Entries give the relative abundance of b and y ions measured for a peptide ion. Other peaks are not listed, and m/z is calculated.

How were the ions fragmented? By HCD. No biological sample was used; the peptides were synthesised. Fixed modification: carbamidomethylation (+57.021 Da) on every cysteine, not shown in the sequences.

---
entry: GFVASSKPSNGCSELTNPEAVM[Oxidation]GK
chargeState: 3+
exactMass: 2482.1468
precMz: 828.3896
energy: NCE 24
mz_values: [204.134, 205.097, 304.166, 351.170, 374.189, 375.203, 431.210, 450.238, 462.235, 481.734, 521.275, 538.276, 549.267, 596.774, 640.290, 646.314, 650.318, 677.362, 704.812, 747.371, 761.354, 811.861, 861.413, 868.899, 903.904, 962.461, 967.951, 975.489, 1011.467, 1032.511, 1054.983, 1067.000, 1075.545, 1090.502, 1140.036, 1140.517, 1192.542, 1204.588, 1279.574, 1291.620, 1408.616, 1521.700, 1622.748, 1736.791]
intensity_values: [90, 230, 340, 160, 190, 150, 80, 90, 80, 20, 90, 30, 50, 10, 10, 10, 40, 70, 120, 999, 90, 100, 370, 50, 90, 440, 30, 40, 70, 30, 200, 20, 150, 310, 60, 80, 60, 50, 30, 50, 80, 50, 30, 40]
assignment: ["y2", "b2", "b3", "y3", "y7^2+", "b4", "y8^2+", "y4", "b5", "y9^2+", "y5", "y10^2+", "b6", "b12^2+", "b13^2+", "y12^2+", "y6", "b7", "b14^2+", "y7", "b15^2+", "y15^2+", "y8", "b17^2+", "y17^2+", "y9", "y18^2+", "b10", "y19^2+", "b11", "y20^2+", "b21^2+", "y10", "y21^2+", "y22^2+", "b22^2+", "b12", "y11", "b13", "y12", "b14", "b15", "b16", "b17"]

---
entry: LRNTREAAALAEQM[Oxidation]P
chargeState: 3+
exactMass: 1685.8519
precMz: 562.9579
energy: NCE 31
mz_values: [116.071, 263.106, 456.754, 492.273, 548.815, 584.333, 648.855, 712.884, 786.402, 787.391]
intensity_values: [340, 90, 10, 80, 380, 579, 769, 999, 290, 90]
assignment: ["y1", "y2", "b8^2+", "b9^2+", "b10^2+", "b11^2+", "b12^2+", "b13^2+", "b14^2+", "y14^2+"]

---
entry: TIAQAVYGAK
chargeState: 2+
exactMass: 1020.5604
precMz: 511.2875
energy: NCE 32
mz_values: [147.113, 215.139, 218.150, 275.171, 286.176, 438.235, 537.303, 608.340, 736.399, 807.436, 920.520]
intensity_values: [50, 380, 20, 130, 40, 290, 110, 280, 150, 999, 20]
assignment: ["y1", "b2", "y2", "y3", "b3", "y4", "y5", "y6", "y7", "y8", "y9"]

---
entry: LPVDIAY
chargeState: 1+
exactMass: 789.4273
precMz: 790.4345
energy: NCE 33
mz_values: [182.081, 211.144, 253.118, 310.213, 425.239, 538.324, 609.361, 677.350]
intensity_values: [20, 280, 50, 70, 999, 170, 100, 60]
assignment: ["y1", "b2", "y2", "b3", "b4", "b5", "b6", "y6"]

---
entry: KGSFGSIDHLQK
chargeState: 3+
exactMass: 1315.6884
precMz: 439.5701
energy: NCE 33
mz_values: [147.113, 186.124, 263.161, 273.156, 275.171, 282.642, 320.674, 377.216, 388.255, 420.224, 420.732, 449.243, 465.227, 477.246, 521.769, 522.777, 525.314, 564.278, 566.293, 585.799, 594.804, 640.341, 677.362, 753.425, 792.389, 840.457, 897.479, 929.448, 1044.547]
intensity_values: [945, 216, 648, 162, 486, 27, 270, 162, 702, 189, 189, 378, 702, 297, 135, 351, 783, 702, 243, 162, 324, 999, 108, 243, 540, 243, 648, 162, 81]
assignment: ["y1", "b2", "y4^2+", "b3", "y2", "b6^2+", "y5^2+", "y6^2+", "y3", "b4", "y7^2+", "y8^2+", "b9^2+", "b5", "b10^2+", "y9^2+", "y4", "b6", "y10^2+", "b11^2+", "y11^2+", "y5", "b7", "y6", "b8", "y7", "y8", "b9", "y9"]

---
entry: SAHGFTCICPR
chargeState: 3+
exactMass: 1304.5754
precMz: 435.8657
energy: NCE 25
mz_values: [136.589, 175.119, 216.605, 272.172, 273.147, 296.135, 301.140, 353.157, 381.155, 432.202, 437.697, 500.225, 545.286, 574.260, 601.273, 705.317, 761.304, 874.388]
intensity_values: [20, 90, 60, 360, 50, 40, 30, 100, 100, 999, 20, 90, 639, 10, 150, 150, 310, 60]
assignment: ["y2^2+", "y1", "y3^2+", "y2", "y4^2+", "b3", "b6^2+", "b4", "b7^2+", "y3", "b8^2+", "b5", "y4", "y9^2+", "b6", "y5", "b7", "b8"]